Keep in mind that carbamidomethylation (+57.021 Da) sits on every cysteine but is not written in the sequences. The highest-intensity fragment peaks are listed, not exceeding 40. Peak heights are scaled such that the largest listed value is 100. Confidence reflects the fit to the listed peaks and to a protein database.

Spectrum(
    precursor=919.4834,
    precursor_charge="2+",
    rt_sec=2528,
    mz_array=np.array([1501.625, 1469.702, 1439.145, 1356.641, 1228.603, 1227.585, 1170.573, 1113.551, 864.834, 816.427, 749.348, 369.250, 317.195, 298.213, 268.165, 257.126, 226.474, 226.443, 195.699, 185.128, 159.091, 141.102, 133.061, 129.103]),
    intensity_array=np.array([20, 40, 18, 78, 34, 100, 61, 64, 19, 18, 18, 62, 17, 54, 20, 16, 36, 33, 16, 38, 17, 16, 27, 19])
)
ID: ALLALEGGPEAQEELAAR - near certain, 99%
Modifications: none
Chemical formula: C79H132N22O28
Monoisotopic mass: 1836.9581 Da
Precursor mass error: -3.2 ppm
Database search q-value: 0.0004
Measured neutral mass: 1836.952 Da
Explained peaks: y12 = 1227.585, y13 = 1356.641, y10 = 1113.551, b4 = 369.250, y11 = 1170.573, b3 = 298.213, b2 = 185.128, y7 = 816.427, y3 = 317.195

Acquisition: The study examines the function of DivIVA-domain proteins of Mycobacterium smegmatis, here the interaction partners of Msm5083 in lipid biogenesis. Anti-FLAG immunoprecipitates from a strain expressing 3XFLAG-tagged Msm5083 and from a control strain carrying the empty 3XFLAG vector, both grown 12 h, were compared in four biological replicates each. Experimental condition: organism: Mycobacterium smegmatis; material: cell lysate immunoprecipitate; treatment: anti-FLAG pull-down; time: 12 h growth. For digestion, trypsin was used. The peptide ions were fragmented by HCD; the mass spectrometer was orbitrap.